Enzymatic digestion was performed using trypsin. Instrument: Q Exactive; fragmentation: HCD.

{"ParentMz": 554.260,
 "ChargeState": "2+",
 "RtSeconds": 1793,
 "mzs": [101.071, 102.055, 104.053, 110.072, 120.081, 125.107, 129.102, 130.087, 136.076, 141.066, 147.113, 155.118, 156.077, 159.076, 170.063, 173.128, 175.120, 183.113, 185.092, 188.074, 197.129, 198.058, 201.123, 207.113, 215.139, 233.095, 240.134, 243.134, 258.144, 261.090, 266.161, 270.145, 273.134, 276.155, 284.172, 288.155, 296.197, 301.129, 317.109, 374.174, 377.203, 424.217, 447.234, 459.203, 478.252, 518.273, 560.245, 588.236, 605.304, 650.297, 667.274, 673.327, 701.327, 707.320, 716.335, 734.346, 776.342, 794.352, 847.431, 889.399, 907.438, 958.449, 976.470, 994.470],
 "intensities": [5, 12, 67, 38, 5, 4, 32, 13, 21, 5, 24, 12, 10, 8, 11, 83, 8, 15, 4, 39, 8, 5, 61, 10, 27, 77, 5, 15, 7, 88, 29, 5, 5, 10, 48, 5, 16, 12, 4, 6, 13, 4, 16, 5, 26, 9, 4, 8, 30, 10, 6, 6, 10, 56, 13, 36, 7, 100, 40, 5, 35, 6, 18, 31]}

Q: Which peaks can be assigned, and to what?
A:
m/z 147.113: y1
m/z 284.172: y2
m/z 447.234: y3
m/z 518.273: y4
m/z 605.304: y5
m/z 734.346: y6
m/z 847.431: y7
m/z 424.217: y7 2+
m/z 976.470: y8
m/z 261.090: b2
m/z 374.174: b3
m/z 129.102: y1-H2O
m/z 130.087: y1-NH3
m/z 266.161: y2-H2O
m/z 716.335: y6-H2O
m/z 233.095: a2
m/z 141.066: int. SA-H2O
m/z 159.076: int. SA
m/z 215.139: int. EI-CO
m/z 243.134: int. EI
m/z 273.134: int. YH-CO
m/z 301.129: int. YH
m/z 102.055: imm. E
m/z 104.053: imm. M
m/z 110.072: imm. H
m/z 136.076: imm. Y

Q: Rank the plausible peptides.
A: MEIESAYHK (high, 99%)

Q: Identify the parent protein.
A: 26S proteasome regulatory subunit 8 (Rpt6, O18413), residues 7 to 15.

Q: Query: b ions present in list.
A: b2 and b3.